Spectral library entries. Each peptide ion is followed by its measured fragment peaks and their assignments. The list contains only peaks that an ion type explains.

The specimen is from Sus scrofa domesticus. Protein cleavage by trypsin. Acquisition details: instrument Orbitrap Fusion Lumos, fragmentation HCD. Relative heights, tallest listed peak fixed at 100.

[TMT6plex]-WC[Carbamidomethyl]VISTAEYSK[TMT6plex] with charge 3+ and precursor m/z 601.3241
(136.0755,28) [imm(Y)] (145.0969,6) [internal TA-CO] (159.0914,7) [imm(W)] (173.0917,10) [internal TA] (201.0865,20) [internal AE]
(230.1697,99) [tag ion] (376.2754,60) [y1] (416.2494,15) [b1] (463.3074,87) [y2] (548.2848,12) [a2]
(576.2797,92) [b2] (626.3706,53) [y3] (647.3530,27) [a3] (675.3477,100) [b3] (737.4026,8) [y4-H2O]
(755.4126,35) [y4] (788.4318,31) [b4] (826.4500,12) [y5] (857.4523,20) [b5-H2O] (875.4635,13) [b5]
(958.5005,14) [b6-H2O]
Estimated confidence: 99%

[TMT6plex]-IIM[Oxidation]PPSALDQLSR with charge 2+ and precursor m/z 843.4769
(158.0920,6) [y1-NH3] (175.1186,19) [y1] (230.1697,100) [tag ion] (315.2589,31) [a1] (343.2539,36) [b1]
(353.1814,5) [internal PPSA] (428.3430,15) [a2] (456.3381,18) [b2] (466.2652,3) [internal PPSAL] (503.2928,28) [y4]
(539.3749,12) [b3-CH4SO] (581.2919,7) [internal PPSALD] (603.3726,7) [b3] (811.4750,7) [p-CH4SO++] (889.4684,4) [y8]
(986.5240,7) [y9] (1066.5507,4) [y10-NH3] (1083.5758,18) [y10] (1166.6129,10) [y11-CH4SO] (1279.6952,11) [y12-CH4SO]
Estimated confidence: 99%

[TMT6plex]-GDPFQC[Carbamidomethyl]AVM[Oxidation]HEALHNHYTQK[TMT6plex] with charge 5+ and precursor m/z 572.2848
(110.0713,26) [imm(H)] (120.0807,58) [imm(F)] (136.0756,9) [imm(Y)] (204.0799,9) [internal C[Carbamidomethyl]A-CO] (230.1700,73) [tag ion]
(232.0748,8) [internal C[Carbamidomethyl]A] (252.1089,12) [internal HN] (287.1916,11) [b1] (322.1873,25) [internal ALH] (331.1434,7) [internal C[Carbamidomethyl]AV]
(376.2760,45) [y1] (402.2188,100) [b2] (487.3079,10) [y2-NH3] (499.2715,85) [b3] (504.3344,19) [y2]
(578.8072,8) [y7++] (605.3821,45) [y3] (618.3451,19) [a4] (646.3398,30) [b4] (670.8669,9) [y9++]
(768.4453,32) [y4] (774.3984,6) [b5] (803.9176,9) [y11++] (905.5036,14) [y5] (1019.5463,8) [y6]
(1156.6045,5) [y7]
Estimated confidence: 99%

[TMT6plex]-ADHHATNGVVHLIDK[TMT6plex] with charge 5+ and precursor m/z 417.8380
(110.0714,100) [imm(H)] (209.1033,9) [internal HA] (209.1397,10) [internal VH-CO] (223.1554,13) [internal HL-CO] (230.1703,47) [tag ion]
(237.1347,41) [internal VH] (251.1503,13) [internal HL] (273.2124,3) [a1] (275.1252,5) [internal HH] (301.2074,6) [b1]
(336.2032,3) [internal VVH] (336.6750,5) [b4-H2O++] (345.6802,32) [b4++] (350.2189,16) [internal VHL] (372.1934,4) [b5-H2O++]
(376.2763,62) [y1] (381.1988,19) [b5++] (416.2349,82) [b2] (422.7174,13) [b6-H2O++] (427.7691,6) [y5++]
(431.7231,4) [b6++] (488.7442,4) [b7++] (491.3035,39) [y2] (508.2495,7) [b8-H2O++] (517.2549,13) [b8++]
(525.2991,19) [a3] (535.2798,11) [b3-H2O] (553.2939,87) [b3] (558.2762,13) [b9-NH3++] (604.3876,33) [y3]
(607.8103,5) [b10-NH3++] (662.3581,3) [a4] (690.3528,7) [b4] (717.4714,28) [y4]
Estimated confidence: 99%

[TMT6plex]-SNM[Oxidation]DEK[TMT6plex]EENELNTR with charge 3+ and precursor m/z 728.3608
(158.0920,8) [y1-NH3] (175.1186,27) [y1] (230.1697,100) [tag ion] (259.1396,11) [y2-NH3] (289.2070,14) [a1]
(317.2020,22) [b1] (373.1832,7) [y3-NH3] (403.2505,19) [a2] (431.2454,14) [b2] (503.2934,18) [y4]
(629.3093,30) [b4-CH4SO] (681.3651,8) [y9++] (707.0269,57) [p-CH4SO+++] (736.8810,9) [y10-H2O++] (745.8864,22) [y10++]
(758.3510,7) [b5-CH4SO] (803.3978,6) [y11++] (875.4212,11) [y7] (945.4562,14) [b12-H2O++] (1004.4641,9) [y8]
Estimated confidence: 99%

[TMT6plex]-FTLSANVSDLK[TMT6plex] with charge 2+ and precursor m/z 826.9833
(120.0807,8) [imm(F)] (230.1699,100) [tag ion] (349.2435,10) [a1] (376.2759,24) [y1] (377.2386,21) [b1]
(478.2865,18) [b2] (489.3601,25) [y2] (591.3704,11) [b3] (678.4025,14) [b4] (691.4179,9) [y4]
(749.4385,6) [b5] (863.4809,16) [b6] (1164.6096,6) [b9]
Estimated confidence: 99%